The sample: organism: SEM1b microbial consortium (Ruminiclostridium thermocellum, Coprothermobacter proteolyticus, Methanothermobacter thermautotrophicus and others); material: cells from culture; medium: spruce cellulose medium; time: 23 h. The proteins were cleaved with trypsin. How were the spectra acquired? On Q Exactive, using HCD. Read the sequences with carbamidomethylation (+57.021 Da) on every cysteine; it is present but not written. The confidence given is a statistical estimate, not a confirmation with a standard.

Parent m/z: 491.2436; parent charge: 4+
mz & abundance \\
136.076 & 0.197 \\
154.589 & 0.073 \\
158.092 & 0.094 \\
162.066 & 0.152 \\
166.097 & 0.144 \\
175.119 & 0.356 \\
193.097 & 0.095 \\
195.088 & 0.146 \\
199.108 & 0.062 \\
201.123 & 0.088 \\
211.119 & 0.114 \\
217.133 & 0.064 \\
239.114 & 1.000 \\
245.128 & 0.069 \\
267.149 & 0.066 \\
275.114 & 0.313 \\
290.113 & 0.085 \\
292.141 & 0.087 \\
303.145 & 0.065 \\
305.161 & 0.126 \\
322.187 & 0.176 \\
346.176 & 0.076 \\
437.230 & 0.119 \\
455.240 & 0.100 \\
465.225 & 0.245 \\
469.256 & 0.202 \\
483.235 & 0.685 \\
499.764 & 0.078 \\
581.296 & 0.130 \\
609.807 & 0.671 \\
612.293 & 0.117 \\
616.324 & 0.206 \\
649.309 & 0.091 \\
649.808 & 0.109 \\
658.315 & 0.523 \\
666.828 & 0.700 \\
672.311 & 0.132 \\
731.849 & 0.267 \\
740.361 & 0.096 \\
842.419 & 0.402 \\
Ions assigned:
| m/z | ion |
|---|---|
| 136.076 | Imm-Y |
| 158.092 | y1-NH3 |
| 175.119 | y1 |
| 199.108 | int. TP |
| 211.119 | a2 |
| 217.133 | int. PF-CO |
| 239.114 | b2 |
| 245.128 | int. PF |
| 305.161 | y2-NH3 |
| 322.187 | y2 |
| 346.176 | int. TPF |
| 455.240 | a4 |
| 465.225 | b4-H2O |
| 469.256 | y3 |
| 483.235 | b4 |
| 499.764 | y7++ |
| 581.296 | y8++ |
| 609.807 | y9++ |
| 612.293 | b5-H2O |
| 616.324 | y4 |
| 658.315 | y10-NH3++ |
| 666.828 | y10++ |
| 731.849 | y11-NH3++ |
| 740.361 | y11++ |
| 842.419 | y6 |
Top candidate: HTPFFNGYRPQ[Deamidated]FFFR, almost certain
Modifications: deamidation on Q11; Formula: C97H124N24O21; Theoretical neutral mass: 1960.9373 Da; Precursor mass error: +4.1 ppm; Matched intensity: 79%; Backbone bonds with an ion: 11 of 14; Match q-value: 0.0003; Taxon: Thermoclostridium stercorarium; Measured neutral mass: 1960.945 Da; Order taken from the database: H1-T2, P3-F4, P10-Q11